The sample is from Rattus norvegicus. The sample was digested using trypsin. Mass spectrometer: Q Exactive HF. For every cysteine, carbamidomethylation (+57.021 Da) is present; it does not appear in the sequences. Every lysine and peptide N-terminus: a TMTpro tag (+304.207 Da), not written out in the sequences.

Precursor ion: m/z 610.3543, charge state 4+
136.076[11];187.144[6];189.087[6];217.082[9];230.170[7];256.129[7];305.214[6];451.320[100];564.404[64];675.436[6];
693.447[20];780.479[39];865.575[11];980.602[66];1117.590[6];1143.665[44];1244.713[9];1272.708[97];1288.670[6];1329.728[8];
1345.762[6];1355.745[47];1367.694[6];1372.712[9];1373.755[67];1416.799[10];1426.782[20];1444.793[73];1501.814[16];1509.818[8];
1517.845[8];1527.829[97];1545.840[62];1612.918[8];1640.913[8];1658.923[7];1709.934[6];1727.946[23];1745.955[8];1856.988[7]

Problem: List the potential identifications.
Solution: QKDYETATLSEIK
Conf.: confident, 99%

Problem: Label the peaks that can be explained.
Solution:
* 136.076 = imm(Y)
* 189.087 = internal-SE-CO
* 217.082 = internal-SE
* 305.214 = intact tag
* 451.320 = y1
* 564.404 = y2
* 675.436 = y3-H2O
* 693.447 = y3
* 780.479 = y4
* 865.575 = b2
* 980.602 = b3
* 1143.665 = b4
* 1244.713 = a5
* 1272.708 = b5
* 1345.762 = a6
* 1355.745 = b6-H2O
* 1373.755 = b6
* 1416.799 = a7
* 1426.782 = b7-H2O
* 1444.793 = b7
* 1517.845 = a8
* 1527.829 = b8-H2O
* 1545.840 = b8
* 1640.913 = b9-H2O
* 1658.923 = b9
* 1727.946 = b10-H2O
* 1745.955 = b10
* 1856.988 = b11-H2O